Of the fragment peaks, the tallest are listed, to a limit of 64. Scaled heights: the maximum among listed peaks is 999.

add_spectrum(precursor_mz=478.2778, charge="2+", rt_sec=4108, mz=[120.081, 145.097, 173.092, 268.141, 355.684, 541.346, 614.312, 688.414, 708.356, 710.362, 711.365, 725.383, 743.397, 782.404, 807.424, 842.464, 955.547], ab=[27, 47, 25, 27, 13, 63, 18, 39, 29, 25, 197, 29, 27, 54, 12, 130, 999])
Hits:
- [Gln->pyro-Glu]-QRFPGRVL	fairly confident
Elemental formula: C44H70N14O10
Monoisotopic mass: 954.5399 Da
Intensity explained: 70%
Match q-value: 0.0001
Source protein: Protein THEM6 (THEM6, Q8WUY1)
Neutral mass: 954.541 Da
Stretches of unproven order: Q1-R2, P4-R6, V7-L8
Matched peaks:
y5 541.35
y6 688.41
b2 268.14
b6 725.38
b6-NH3 708.36
b7-NH3 807.42
p 955.55
immonium F 120.08

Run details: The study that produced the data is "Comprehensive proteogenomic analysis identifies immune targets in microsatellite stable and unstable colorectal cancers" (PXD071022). The material is from Homo sapiens. The sample: material: primary tumor tissue (colon); clinical group: colorectal adenocarcinoma; extract: HLA class I peptides (W6/32 immunoprecipitation). Protease digestion: not performed. For these measurements the instrument was Orbitrap Ascend.